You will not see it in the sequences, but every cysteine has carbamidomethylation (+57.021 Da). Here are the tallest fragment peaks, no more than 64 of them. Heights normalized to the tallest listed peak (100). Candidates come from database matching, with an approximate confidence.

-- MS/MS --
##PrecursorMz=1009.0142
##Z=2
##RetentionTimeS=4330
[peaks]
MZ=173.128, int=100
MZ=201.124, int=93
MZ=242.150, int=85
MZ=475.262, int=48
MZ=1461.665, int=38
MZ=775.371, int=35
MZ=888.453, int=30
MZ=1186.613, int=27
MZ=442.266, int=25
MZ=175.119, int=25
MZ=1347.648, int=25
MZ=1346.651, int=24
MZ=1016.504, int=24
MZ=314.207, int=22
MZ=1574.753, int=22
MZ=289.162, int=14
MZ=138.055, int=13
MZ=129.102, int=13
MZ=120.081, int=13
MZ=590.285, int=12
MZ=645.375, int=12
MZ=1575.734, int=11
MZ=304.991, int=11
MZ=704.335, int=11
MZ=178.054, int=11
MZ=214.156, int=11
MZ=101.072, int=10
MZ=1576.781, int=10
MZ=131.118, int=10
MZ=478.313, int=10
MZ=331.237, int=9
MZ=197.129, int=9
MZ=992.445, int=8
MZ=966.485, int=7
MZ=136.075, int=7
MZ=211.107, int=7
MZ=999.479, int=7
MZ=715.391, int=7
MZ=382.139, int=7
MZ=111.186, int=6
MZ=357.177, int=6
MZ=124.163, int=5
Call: TVLQIDCGLQLANDSVNR as its M+1 isotope [very likely]
Monoisotopic mass: 2015.0106 Da
Bonds covered: 14 of 17
Precursor neutral mass: 2016.014 Da (M+1 peak)
Residues the ladder does not order: T1-V2, G8-L9, S15-V16
Fragment annotation: 101.072 immonium Q, 173.128 a2+, 175.119 y1+, 201.124 b2+, 214.156 internal-LQ-CO, 242.150 internal-LQ, 289.162 y2+, 314.207 b3+, 357.177 internal-QID, 442.266 b4+, 475.262 y4+, 590.285 y5+, 704.335 y6+, 775.371 y7+, 888.453 y8+, 999.479 y9-NH3+, 1016.504 y9+, 1186.613 y11+, 1346.651 y12+, 1347.648 y12+ isotope, 1461.665 y13+, 1574.753 y14+

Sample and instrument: The sample comes from Homo sapiens. Sample conditions: material: colon tissue; method: LC-MS/MS, Q Exactive HF. Protease used: trypsin. MS2 fragmentation method: HCD.